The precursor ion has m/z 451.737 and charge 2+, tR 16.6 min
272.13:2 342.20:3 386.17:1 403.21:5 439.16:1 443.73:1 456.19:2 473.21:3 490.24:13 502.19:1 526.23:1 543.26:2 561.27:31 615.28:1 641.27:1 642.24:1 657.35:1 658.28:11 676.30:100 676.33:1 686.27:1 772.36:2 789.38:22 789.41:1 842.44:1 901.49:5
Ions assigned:
m/z 272.13: y2-NH3
m/z 342.20: b3
m/z 386.17: y3-NH3
m/z 403.21: y3
m/z 473.21: y4-NH3
m/z 490.24: y4
m/z 561.27: y5
m/z 676.30: y6
m/z 772.36: y7-NH3
m/z 789.38: y7
Peptide matches: {"LLDASNNR": "99%"}
Formula: C36H63N13O14
Theoretical neutral mass: 901.4617 Da
Bonds covered: 5 of 7
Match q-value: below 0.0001
Protein match: Small ribosomal subunit protein uS7 (rpsG, B8H415)
Location: 125-132
Measured neutral mass: 901.459 Da
Specificity: one end was not made by the enzyme

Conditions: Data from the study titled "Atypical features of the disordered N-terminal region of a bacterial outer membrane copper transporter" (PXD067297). Source species: Caulobacter vibrioides NA1000. The sample: strain: NA1000; medium: PYE. The protease used was trypsin. The experiment used timsTOF Pro as its mass spectrometer.